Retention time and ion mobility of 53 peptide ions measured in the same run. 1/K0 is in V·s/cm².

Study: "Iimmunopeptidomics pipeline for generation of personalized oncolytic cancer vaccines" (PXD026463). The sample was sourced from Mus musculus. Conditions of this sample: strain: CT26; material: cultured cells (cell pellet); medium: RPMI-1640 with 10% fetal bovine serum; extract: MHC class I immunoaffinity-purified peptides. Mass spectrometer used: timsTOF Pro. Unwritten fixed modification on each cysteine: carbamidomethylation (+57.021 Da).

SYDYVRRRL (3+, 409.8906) RT 11.2 min; 1/K0 = 0.743
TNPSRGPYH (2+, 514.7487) RT 11.4 min; 1/K0 = 0.867
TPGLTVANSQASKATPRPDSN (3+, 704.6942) RT 13.2 min; 1/K0 = 0.969
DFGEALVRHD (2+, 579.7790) RT 16.0 min; 1/K0 = 0.925
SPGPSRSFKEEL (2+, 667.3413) RT 12.9 min; 1/K0 = 0.974
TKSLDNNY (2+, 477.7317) RT 8.0 min; 1/K0 = 0.814
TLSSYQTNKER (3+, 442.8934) RT 0.2 min; 1/K0 = 0.775
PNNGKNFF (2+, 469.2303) RT 17.4 min; 1/K0 = 0.792
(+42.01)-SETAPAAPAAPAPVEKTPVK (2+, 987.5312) RT 16.3 min; 1/K0 = 1.218
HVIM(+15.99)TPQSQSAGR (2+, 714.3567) RT 9.3 min; 1/K0 = 1.009
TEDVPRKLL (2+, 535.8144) RT 14.1 min; 1/K0 = 0.896
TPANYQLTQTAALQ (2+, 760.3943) RT 20.0 min; 1/K0 = 1.032
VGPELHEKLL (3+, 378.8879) RT 16.7 min; 1/K0 = 0.753
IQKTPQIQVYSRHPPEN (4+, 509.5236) RT 12.4 min; 1/K0 = 0.836
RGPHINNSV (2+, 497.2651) RT 2.9 min; 1/K0 = 0.834
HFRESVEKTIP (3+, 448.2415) RT 12.1 min; 1/K0 = 0.842
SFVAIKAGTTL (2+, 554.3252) RT 20.0 min; 1/K0 = 0.897
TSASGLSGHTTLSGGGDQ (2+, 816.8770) RT 12.6 min; 1/K0 = 1.070
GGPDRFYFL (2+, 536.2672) RT 24.5 min; 1/K0 = 0.889
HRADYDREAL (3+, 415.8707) RT 9.3 min; 1/K0 = 0.767
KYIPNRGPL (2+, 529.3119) RT 12.0 min; 1/K0 = 0.874
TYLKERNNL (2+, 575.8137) RT 10.4 min; 1/K0 = 0.945
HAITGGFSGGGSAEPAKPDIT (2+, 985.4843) RT 15.3 min; 1/K0 = 1.178
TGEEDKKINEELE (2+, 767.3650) RT 12.1 min; 1/K0 = 1.051
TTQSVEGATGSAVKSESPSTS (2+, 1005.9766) RT 12.8 min; 1/K0 = 1.185
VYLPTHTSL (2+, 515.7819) RT 18.0 min; 1/K0 = 0.843
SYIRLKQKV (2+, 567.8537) RT 10.1 min; 1/K0 = 0.952
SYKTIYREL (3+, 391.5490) RT 14.2 min; 1/K0 = 0.772
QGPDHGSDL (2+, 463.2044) RT 3.9 min; 1/K0 = 0.795
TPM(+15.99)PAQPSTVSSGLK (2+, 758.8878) RT 13.6 min; 1/K0 = 1.077
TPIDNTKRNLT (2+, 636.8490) RT 10.8 min; 1/K0 = 0.986
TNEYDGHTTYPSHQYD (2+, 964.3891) RT 11.8 min; 1/K0 = 1.138
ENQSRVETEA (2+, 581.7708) RT 3.4 min; 1/K0 = 0.889
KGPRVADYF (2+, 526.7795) RT 15.0 min; 1/K0 = 0.869
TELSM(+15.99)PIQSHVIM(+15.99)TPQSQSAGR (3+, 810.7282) RT 15.8 min; 1/K0 = 0.972
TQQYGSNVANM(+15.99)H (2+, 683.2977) RT 10.0 min; 1/K0 = 0.995
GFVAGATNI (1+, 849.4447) RT 20.0 min; 1/K0 = 1.084
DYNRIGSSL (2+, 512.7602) RT 16.1 min; 1/K0 = 0.861
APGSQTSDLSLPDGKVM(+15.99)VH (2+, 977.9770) RT 16.8 min; 1/K0 = 1.203
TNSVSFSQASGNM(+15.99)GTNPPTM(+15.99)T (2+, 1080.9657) RT 16.2 min; 1/K0 = 1.203
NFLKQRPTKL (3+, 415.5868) RT 11.4 min; 1/K0 = 0.785
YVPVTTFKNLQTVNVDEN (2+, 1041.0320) RT 22.3 min; 1/K0 = 1.211
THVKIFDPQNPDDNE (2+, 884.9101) RT 15.9 min; 1/K0 = 1.102
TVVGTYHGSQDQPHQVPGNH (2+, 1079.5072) RT 10.8 min; 1/K0 = 1.251
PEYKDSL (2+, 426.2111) RT 14.7 min; 1/K0 = 0.817
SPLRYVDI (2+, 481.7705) RT 20.0 min; 1/K0 = 0.837
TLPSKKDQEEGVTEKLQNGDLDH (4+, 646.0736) RT 13.2 min; 1/K0 = 0.943
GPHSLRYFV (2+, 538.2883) RT 17.0 min; 1/K0 = 0.898
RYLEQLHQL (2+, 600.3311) RT 15.5 min; 1/K0 = 0.937
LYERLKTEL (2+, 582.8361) RT 15.3 min; 1/K0 = 0.976
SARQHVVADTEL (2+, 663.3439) RT 11.7 min; 1/K0 = 0.989
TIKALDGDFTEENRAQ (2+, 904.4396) RT 16.0 min; 1/K0 = 1.134
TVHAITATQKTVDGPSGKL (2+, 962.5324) RT 12.8 min; 1/K0 = 1.264